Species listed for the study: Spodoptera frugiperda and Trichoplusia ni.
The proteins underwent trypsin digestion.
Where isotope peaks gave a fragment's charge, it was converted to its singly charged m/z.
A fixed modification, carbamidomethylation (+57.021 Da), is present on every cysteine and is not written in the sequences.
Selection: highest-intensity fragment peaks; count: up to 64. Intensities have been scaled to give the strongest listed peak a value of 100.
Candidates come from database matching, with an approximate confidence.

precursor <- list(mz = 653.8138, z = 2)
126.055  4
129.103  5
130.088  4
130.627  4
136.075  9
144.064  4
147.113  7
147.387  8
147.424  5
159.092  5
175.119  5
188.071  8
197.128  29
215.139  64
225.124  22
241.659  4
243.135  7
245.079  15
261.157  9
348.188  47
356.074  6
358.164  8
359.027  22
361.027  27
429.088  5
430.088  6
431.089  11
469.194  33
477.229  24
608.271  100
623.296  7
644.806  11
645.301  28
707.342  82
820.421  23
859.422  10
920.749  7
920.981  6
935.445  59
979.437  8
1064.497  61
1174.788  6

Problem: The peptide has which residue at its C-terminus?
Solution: That is lysine (K).

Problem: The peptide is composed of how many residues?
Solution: 12 residues long.

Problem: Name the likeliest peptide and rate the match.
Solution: ELEDLVMESGGK (99%)

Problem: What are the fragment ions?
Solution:
* 129.10 = y1-18
* 130.09 = y1-17
* 147.11 = y1
* 215.14 = a2
* 225.12 = b2-18
* 243.14 = b2
* 245.08 = internal ED
* 261.16 = y3
* 348.19 = y4
* 358.16 = internal LED
* 469.19 = b4-18
* 477.23 = y5
* 608.27 = y6
* 644.81 = prec-18(2+)
* 645.30 = prec-17(2+)
* 707.34 = y7
* 820.42 = y8
* 935.45 = y9
* 1064.50 = y10

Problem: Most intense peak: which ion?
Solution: The ion at m/z 608.271 is y6, corresponding to the last 6 residues (MESGGK), charge 1+.

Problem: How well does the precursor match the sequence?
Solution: Theoretical m/z = 653.8134, thus error = +0.6 ppm.

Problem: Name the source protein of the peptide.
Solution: Carbohydrate sulfotransferase 3 (LOC113492552, A0A7E5VC37, Trichoplusia ni), residues 99 to 110.